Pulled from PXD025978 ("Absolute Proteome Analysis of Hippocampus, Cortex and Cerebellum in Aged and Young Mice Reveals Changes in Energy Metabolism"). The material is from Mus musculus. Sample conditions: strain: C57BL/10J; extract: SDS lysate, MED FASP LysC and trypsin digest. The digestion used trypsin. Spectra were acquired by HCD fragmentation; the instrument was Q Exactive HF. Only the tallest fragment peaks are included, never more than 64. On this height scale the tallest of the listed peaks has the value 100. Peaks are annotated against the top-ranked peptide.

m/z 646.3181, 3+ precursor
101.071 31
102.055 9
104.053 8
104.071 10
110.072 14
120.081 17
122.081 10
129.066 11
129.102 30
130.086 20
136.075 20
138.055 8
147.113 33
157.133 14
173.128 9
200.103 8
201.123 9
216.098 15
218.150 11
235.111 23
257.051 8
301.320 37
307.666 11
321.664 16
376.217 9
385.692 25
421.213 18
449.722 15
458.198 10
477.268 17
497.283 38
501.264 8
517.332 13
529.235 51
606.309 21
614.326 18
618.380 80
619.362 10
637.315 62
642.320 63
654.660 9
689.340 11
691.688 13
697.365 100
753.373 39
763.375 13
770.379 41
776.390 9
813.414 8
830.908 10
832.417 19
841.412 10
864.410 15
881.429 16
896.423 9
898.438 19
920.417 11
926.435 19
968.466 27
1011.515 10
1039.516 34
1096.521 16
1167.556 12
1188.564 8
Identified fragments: y1 +K = 147.11 | y2 +A = 218.15 | y4 +SA = 376.22 | y5 +T = 477.27 | y6 +E = 606.31 | y7 +F = 753.37 | y8 +Q = 881.43 | y9 +S = 968.47 | y10 +A = 1039.52 | y11 +G = 1096.52 | y12 +A = 1167.56 | b4 = 458.20 | b5 +A = 529.24 | b6 +L = 642.32 | b6^2 = 321.66 | b7 +Q = 770.38 | b7^2 = 385.69 | b8 +A = 841.41 | b8^2 = 421.21 | b9 +G = 898.44 | b9^2 = 449.72 | y1-H2O = 129.10 | y1-NH3 = 130.09 | y2-NH3 = 201.12 | y8-NH3 = 864.41 | a6 = 614.33 | int. AG = 129.07 | int. QA = 200.10 | int. SQ = 216.10 | imm(Q) = 101.07 | imm(E) = 102.06 | imm(F) = 120.08
What it could be:
* DRADALQAGASQFETSAAK, probability 99%
Modifications: none | Chemical formula: C80H129N25O31 | Error: +2.0 ppm | Share of listed intensity explained: 52% | Cleavages seen: 14 of 18 | Measured neutral mass: 1935.932 Da | Specificity: one end was not made by the enzyme